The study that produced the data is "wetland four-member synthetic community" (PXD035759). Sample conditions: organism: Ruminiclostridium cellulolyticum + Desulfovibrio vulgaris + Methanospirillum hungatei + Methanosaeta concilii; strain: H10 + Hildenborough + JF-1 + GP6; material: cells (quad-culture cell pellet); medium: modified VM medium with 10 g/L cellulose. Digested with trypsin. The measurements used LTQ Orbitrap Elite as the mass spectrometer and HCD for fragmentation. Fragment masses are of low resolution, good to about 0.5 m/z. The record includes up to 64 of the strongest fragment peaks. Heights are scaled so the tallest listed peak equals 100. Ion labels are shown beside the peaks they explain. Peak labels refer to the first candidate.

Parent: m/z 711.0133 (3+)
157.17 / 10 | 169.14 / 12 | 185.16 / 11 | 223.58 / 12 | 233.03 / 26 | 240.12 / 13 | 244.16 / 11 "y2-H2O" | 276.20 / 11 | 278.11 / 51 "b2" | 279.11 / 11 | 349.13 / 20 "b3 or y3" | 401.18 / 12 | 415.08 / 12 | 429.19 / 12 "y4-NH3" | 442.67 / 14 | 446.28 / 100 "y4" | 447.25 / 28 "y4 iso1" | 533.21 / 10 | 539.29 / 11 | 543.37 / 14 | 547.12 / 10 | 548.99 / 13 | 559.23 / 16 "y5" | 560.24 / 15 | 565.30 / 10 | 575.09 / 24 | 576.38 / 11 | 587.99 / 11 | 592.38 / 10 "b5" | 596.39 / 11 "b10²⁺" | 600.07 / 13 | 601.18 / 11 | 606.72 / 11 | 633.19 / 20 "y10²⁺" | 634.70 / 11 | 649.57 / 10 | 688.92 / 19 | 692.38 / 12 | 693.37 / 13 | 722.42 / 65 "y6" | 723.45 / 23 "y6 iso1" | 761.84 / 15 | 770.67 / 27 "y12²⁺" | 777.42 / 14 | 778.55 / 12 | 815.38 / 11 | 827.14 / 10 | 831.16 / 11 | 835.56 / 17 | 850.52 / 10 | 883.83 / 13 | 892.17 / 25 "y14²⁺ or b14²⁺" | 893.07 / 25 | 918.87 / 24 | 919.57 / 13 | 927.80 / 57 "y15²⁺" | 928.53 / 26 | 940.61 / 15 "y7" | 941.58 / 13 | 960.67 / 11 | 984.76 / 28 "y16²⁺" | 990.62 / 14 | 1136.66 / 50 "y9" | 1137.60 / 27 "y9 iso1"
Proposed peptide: YNANEFQKPVW(+31.99)YLPSSR
Estimated probability: 0.90
Chemical formula: C98H139N25O29
Calculated monoisotopic mass: 2130.0171 Da
Bonds covered: 9 of 16
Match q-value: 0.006
From protein: Uncharacterized protein (Ccel_2789, B8I7L6)
Observed mass: 2130.018 Da
Order not fixed by the main ion series: A3-E5, F6-Q7, P9-V10, P14-R17